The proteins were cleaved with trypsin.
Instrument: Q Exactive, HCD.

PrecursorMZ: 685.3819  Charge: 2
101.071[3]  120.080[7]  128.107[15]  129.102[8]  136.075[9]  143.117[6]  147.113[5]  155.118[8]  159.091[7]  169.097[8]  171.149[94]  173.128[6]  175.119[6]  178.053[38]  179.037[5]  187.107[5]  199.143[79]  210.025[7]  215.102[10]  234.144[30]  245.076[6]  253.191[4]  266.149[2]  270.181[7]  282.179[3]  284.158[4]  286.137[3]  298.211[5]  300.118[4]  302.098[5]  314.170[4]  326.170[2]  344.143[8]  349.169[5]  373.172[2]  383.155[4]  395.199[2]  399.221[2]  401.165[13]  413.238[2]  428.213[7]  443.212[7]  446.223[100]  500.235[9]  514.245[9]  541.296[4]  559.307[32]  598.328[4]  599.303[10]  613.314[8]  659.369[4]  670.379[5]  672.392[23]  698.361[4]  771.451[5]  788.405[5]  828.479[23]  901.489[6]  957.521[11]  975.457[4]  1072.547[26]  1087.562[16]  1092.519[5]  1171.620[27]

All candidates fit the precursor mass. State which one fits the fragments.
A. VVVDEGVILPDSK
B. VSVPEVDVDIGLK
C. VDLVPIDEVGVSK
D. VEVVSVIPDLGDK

Option A, VVVDEGVILPDSK. Matched ions (b and y): 15 for A, 2 for B, 3 for C and 1 for D.

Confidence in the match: 99%
Matched peaks: 147.113 (y_1) | 234.144 (y_2) | 349.169 (y_3) | 446.223 (y_4) | 559.307 (y_5) | 672.392 (y_6) | 771.451 (y_7) | 828.479 (y_8) | 957.521 (y_9) | 1072.547 (y_10) | 1171.620 (y_11) | 199.143 (b_2) | 298.211 (b_3) | 413.238 (b_4) | 599.303 (b_6) | 129.102 (y_1-H2O) | 428.213 (y_4-H2O) | 541.296 (y_5-H2O) | 171.149 (a_2) | 187.107 (internal-VD-CO) | 215.102 (internal-VD) | 245.076 (internal-DE) | 270.181 (internal-GVI) | 286.137 (internal-EGV) | 300.118 (internal-PDS) | 302.098 (internal-DEG) | 314.170 (internal-VVD) | 326.170 (internal-LPD) | 344.143 (internal-VDE) | 399.221 (internal-EGVI) | 401.165 (internal-VDEG) | 443.212 (internal-VVDE)